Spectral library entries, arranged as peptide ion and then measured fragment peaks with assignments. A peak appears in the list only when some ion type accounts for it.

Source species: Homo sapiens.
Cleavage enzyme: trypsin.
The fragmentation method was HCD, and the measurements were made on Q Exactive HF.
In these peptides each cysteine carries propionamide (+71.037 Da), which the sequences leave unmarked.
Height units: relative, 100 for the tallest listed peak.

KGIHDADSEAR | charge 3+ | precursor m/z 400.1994
84.081 100 imm. K-NH3
86.097 22 imm. L/I
102.055 8 imm. E
110.072 44 imm. H
112.087 7 imm. R-NH3
141.102 9 b3-H2O 2+
158.092 6 y1-NH3
169.097 8 b2-NH3
175.119 37 y1
186.124 4 b2
210.124 11 b4-NH3 2+
218.637 7 b4 2+
246.156 26 y2
267.638 36 b5-NH3 2+
276.151 12 b5 2+
360.670 8 b7-NH3 2+
369.184 9 b7 2+
375.201 5 y3
394.524 10 precursor-NH3 3+
423.197 6 internal-GIHD
436.262 5 b4
441.688 7 y8-H2O 2+
450.695 21 y8 2+
462.230 28 y4
535.746 12 y10 2+
577.257 29 y5
648.292 20 y6
763.317 18 y7
Probability: 99%

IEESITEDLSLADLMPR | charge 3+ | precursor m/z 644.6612
157.134 8 internal-LA-CO
173.129 26 internal-SI-CO
175.119 17 y1
183.113 4 internal-SI-H2O
185.128 6 internal-LA
201.123 23 internal-SI
213.088 3 internal-TE-H2O
215.140 22 a2
227.066 4 internal-ED-H2O
229.118 4 internal-DL
231.098 4 internal-TE
243.134 24 b2
245.078 4 internal-ED
255.145 16 y2-NH3
259.093 5 internal-EE
272.172 29 y2
300.157 5 internal-LAD
328.115 6 internal-EES-H2O
346.125 15 internal-EES
372.176 8 b3
387.190 3 internal-SLAD
403.212 24 y3
431.215 6 a4
441.197 14 b4-H2O
459.211 16 b4
516.298 57 y4
544.299 6 a5
554.282 13 b5-H2O
572.292 12 b5
631.322 64 y5
655.337 6 b6-H2O
672.321 3 y12-NH3 2+
673.342 5 b6
702.360 100 y6
784.373 5 b7-H2O
802.391 5 b7
815.457 52 y7
884.471 4 y8-H2O
899.409 5 b8-H2O
902.477 57 y8
917.409 23 b8
1015.571 5 y9
1099.519 14 b10-H2O
1117.536 4 b10
1130.591 7 y10
1259.623 3 y11
1360.695 4 y12
Probability: 99%

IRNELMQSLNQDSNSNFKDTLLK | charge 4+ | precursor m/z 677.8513
260.196 34 y2
477.745 24 b8-H2O 2+
513.274 60 b4
589.354 19 y5
626.366 100 b5
633.835 25 y11 2+
651.337 40 y17 3+
691.349 35 y12 2+
746.862 21 y13-NH3 2+
755.378 28 y13 2+
757.403 92 b6
803.891 22 y14-NH3 2+
812.397 43 y14 2+
812.902 61 y14 2+ M+1
903.459 21 y16-H2O 2+
903.932 19 y16-NH3 2+
912.446 33 y16 2+
954.483 39 b8-H2O
972.483 51 b8
1109.510 22 b19-NH3 2+
1199.626 20 b10
1381.693 19 y12
Probability: 99%